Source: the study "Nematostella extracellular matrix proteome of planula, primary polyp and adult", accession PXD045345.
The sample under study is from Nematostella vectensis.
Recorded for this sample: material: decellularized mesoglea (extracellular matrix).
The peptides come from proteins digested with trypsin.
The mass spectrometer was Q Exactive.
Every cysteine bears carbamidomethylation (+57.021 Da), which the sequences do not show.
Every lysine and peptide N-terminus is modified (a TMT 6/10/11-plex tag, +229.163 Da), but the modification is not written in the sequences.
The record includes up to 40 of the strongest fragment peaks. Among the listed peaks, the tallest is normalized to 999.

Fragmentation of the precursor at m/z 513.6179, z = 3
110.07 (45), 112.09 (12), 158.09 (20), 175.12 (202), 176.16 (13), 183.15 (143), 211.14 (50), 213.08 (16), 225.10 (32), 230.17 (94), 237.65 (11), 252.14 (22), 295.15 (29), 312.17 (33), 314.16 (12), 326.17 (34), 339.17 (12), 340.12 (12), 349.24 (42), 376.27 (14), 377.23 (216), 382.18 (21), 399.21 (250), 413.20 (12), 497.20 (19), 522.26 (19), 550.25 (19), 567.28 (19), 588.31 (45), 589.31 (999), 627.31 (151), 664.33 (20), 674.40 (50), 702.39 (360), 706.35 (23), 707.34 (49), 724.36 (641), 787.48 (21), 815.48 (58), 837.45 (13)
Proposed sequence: FPDILPLDSHR - 99%
Theoretical neutral mass: 1537.8456 Da
Precursor error: -8.9 ppm
Intensity explained: 95%
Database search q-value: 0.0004
Protein match: Protein-tyrosine-phosphatase (NEMVEDRAFT_v1g160033, A7RLA3)
Residues: 249-259
What each peak is: 589.31 b3 | 724.36 y6 | 702.39 b4 | 399.21 y3 | 377.23 b1 | 175.12 y1 | 627.31 y5 | 183.15 internal-LP-CO | 230.17 tag ion | 815.48 b5 | 674.40 a4 | 211.14 internal-LP | 707.34 y6-NH3 | 110.07 H immonium | 349.24 a1 | 326.17 internal-PDI | 312.17 y2 | 225.10 internal-SH | 295.15 y2-NH3 | 706.35 y6-H2O | 382.18 y3-NH3 | 787.48 a5 | 158.09 y1-NH3 | 550.25 internal-PLDSH | 497.20 y4-NH3 | 213.08 internal-PD | 837.45 y7 | 413.20 internal-PLDS | 314.16 y5^2 | 112.09 R-NH3 immonium | 340.12 internal-DSH